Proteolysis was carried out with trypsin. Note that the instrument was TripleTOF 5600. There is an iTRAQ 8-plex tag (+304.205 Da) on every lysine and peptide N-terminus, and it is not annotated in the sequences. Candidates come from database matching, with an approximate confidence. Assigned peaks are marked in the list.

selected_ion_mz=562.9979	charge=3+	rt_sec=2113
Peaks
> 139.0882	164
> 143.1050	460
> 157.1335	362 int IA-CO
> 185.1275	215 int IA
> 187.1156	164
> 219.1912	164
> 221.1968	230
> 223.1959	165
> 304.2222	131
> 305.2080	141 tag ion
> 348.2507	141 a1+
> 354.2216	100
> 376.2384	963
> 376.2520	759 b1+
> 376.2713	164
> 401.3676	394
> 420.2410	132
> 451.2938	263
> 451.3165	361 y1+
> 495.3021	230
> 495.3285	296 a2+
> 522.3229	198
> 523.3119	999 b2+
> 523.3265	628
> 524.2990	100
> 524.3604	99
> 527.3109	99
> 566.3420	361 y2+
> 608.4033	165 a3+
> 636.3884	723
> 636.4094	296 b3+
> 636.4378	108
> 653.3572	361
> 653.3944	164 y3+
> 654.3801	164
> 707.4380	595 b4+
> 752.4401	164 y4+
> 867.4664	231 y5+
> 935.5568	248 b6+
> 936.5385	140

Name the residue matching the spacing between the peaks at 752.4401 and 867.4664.
It works out to 115.0263, which fits aspartate (D) (residue mass 115.0269).

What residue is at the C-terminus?
Lysine (K).

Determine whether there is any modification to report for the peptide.
None to report.

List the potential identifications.
AFIAIDVSDK (confidence 0.99)